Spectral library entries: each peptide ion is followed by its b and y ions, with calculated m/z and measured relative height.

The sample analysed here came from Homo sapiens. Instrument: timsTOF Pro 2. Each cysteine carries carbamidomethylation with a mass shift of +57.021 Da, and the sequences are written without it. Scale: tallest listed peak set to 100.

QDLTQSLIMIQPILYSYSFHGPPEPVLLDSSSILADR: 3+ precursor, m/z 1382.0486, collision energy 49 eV
	586.283 ... 15 b5
	673.315 ... 100 b6
	757.907 ... 15 y14^2
	786.399 ... 31 b7
	848.447 ... 94 y8
	1030.524 ... 65 b9

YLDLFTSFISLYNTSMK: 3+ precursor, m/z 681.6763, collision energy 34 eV
	277.155 ... 57 b2
	365.185 ... 60 y3
	392.182 ... 100 b3
	466.233 ... 71 y4
	505.266 ... 65 b4
	528.773 ... 57 y9^2
	580.276 ... 50 y5
	652.334 ... 62 b5
	743.339 ... 92 y6
	753.382 ... 65 b6
	840.414 ... 71 b7
	856.423 ... 43 y7
	943.455 ... 78 y8
	987.482 ... 62 b8
	1056.539 ... 18 y9
	1203.608 ... 16 y10

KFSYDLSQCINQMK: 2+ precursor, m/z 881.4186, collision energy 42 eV
	276.171 ... 17 b2
	520.255 ... 48 y4
	526.266 ... 89 b4
	633.339 ... 100 y5
	641.293 ... 50 b5
	754.377 ... 83 b6
	793.370 ... 60 y6
	969.468 ... 18 b8
	1008.460 ... 62 y8
	1121.544 ... 59 y9
	1129.498 ... 8 b9
	1236.571 ... 44 y10
	1356.625 ... 90 b11

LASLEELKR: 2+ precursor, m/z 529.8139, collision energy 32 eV
	416.298 ... 7 y3
	545.341 ... 36 y4
	674.383 ... 100 y5
	787.467 ... 22 y6
	874.499 ... 35 y7
	945.536 ... 25 y8

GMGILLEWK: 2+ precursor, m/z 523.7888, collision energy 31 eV
	246.091 ... 100 b3
	333.192 ... 70 y2
	359.175 ... 33 b4
	462.235 ... 35 y3
	472.259 ... 26 b5
	575.319 ... 65 y4
	585.343 ... 57 b6
	688.403 ... 41 y5
	801.487 ... 27 y6
	858.508 ... 58 y7

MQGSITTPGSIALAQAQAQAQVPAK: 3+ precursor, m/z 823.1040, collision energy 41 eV
	315.203 ... 34 y3
	371.216 ... 45 y7^2
	404.160 ... 40 b4
	414.271 ... 49 y4
	506.283 ... 35 y10^2
	517.244 ... 35 b5
	542.330 ... 12 y5
	570.312 ... 70 y11^2
	613.367 ... 81 y6
	618.292 ... 45 b6
	719.339 ... 31 b7
	741.425 ... 100 y7
	812.462 ... 26 y8
	816.392 ... 26 b8
	826.460 ... 45 y17^2
	873.413 ... 24 b9
	874.986 ... 69 y18^2
	925.510 ... 11 y19^2
	940.521 ... 81 y9
	960.445 ... 24 b10
	1011.558 ... 42 y10
	1073.530 ... 37 b11
	1139.617 ... 48 y11
	1144.567 ... 21 b12
	1210.654 ... 30 y12
	1323.738 ... 13 y13
	1456.746 ... 35 b15

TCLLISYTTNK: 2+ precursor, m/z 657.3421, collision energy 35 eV
	262.086 ... 74 b2
	362.203 ... 32 y3
	375.170 ... 65 b3
	463.251 ... 26 y4
	488.254 ... 41 b4
	601.338 ... 22 b5
	626.314 ... 25 y5
	688.370 ... 15 b6
	713.346 ... 100 y6
	826.430 ... 35 y7
	939.515 ... 37 y8
	1052.599 ... 39 y9
	1167.571 ... 3 b10
	1212.629 ... 15 y10

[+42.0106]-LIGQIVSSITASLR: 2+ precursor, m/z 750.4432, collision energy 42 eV
	288.203 ... 3 y2
	326.207 ... 28 b3
	375.235 ... 37 y3
	446.272 ... 37 y4
	454.266 ... 34 b4
	547.320 ... 34 y5
	567.350 ... 43 b5
	660.404 ... 30 y6
	666.419 ... 28 b6
	747.436 ... 24 y7
	753.451 ... 18 b7
	834.468 ... 100 y8
	933.536 ... 99 y9
	1046.620 ... 61 y10
	1174.679 ... 27 y11

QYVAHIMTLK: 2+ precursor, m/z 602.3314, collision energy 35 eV
	292.129 ... 51 b2
	361.245 ... 68 y3
	492.285 ... 42 y4
	605.369 ... 48 y5
	712.378 ... 22 b6
	742.428 ... 100 y6
	813.465 ... 41 y7
	843.418 ... 43 b7
	912.534 ... 38 y8

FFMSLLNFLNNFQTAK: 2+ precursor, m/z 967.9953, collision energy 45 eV
	319.198 ... 100 y3
	513.217 ... 48 b4
	822.410 ... 71 y7
	853.428 ... 20 b7
	1082.563 ... 99 y9
	1196.606 ... 37 y10

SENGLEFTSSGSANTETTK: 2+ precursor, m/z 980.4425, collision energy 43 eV
	217.082 ... 8 b2
	248.160 ... 39 y2
	349.208 ... 77 y3
	388.146 ... 52 b4
	478.251 ... 54 y4
	501.230 ... 87 b5
	579.298 ... 100 y5
	630.273 ... 46 b6
	693.341 ... 52 y6
	764.378 ... 64 y7
	777.341 ... 71 b7
	851.411 ... 61 y8
	878.389 ... 82 b8
	908.432 ... 46 y9
	965.421 ... 80 b9
	995.464 ... 70 y10
	1052.453 ... 60 b10
	1082.496 ... 69 y11
	1109.475 ... 48 b11
	1183.544 ... 42 y12
	1196.507 ... 95 b12
	1330.612 ... 76 y13
	1459.655 ... 20 y14
	1482.634 ... 39 b15

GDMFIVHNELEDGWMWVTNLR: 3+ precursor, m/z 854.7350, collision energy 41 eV
	402.246 ... 27 y3
	451.165 ... 28 b4
	503.294 ... 63 y4
	553.284 ... 48 y8^2
	564.249 ... 28 b5
	602.362 ... 93 y5
	663.317 ... 22 b6
	729.322 ... 58 b13^2
	788.441 ... 100 y6
	800.376 ... 40 b7
	919.482 ... 23 y7
	980.921 ... 53 b16^2
	1043.462 ... 17 b9
	1080.979 ... 33 b18^2
	1105.561 ... 28 y8
	1130.054 ... 48 y18^2
	1156.546 ... 22 b10
	1162.583 ... 40 y9
	1277.609 ... 33 y10
	1285.588 ... 28 b11
	1400.615 ... 19 b12
	1406.652 ... 30 y11
	1457.637 ... 22 b13

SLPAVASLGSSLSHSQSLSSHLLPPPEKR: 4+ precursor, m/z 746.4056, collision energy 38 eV
	303.214 ... 24 y2
	432.257 ... 16 y3
	529.309 ... 27 y4
	587.341 ... 20 y10^2
	626.351 ... 11 b7
	626.362 ... 19 y5
	630.857 ... 11 y11^2
	723.415 ... 100 y6
	730.915 ... 38 y13^2
	836.499 ... 11 y7
	838.460 ... 15 y15^2
	861.955 ... 18 b18^2
	906.989 ... 17 y16^2
	949.583 ... 9 y8
	950.505 ... 18 y17^2
	1007.047 ... 10 y18^2
	1017.516 ... 12 b21^2
	1050.563 ... 17 y19^2
	1086.642 ... 13 y9
	1122.590 ... 17 y21^2
	1179.132 ... 15 y22^2
	1373.790 ... 4 y12
	1522.786 ... 10 b16

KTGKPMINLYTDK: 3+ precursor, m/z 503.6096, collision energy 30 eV
	363.187 ... 77 y3
	378.725 ... 6 b7^2
	435.747 ... 80 b8^2
	492.289 ... 100 b9^2
	526.251 ... 43 y4
	547.781 ... 92 y9^2
	639.335 ... 45 y5
	640.339 ... 67 y11^2
	643.360 ... 60 b6
	690.863 ... 51 y12^2
	753.378 ... 62 y6
	756.444 ... 6 b7
	866.462 ... 50 y7
	997.502 ... 42 y8
	1094.555 ... 40 y9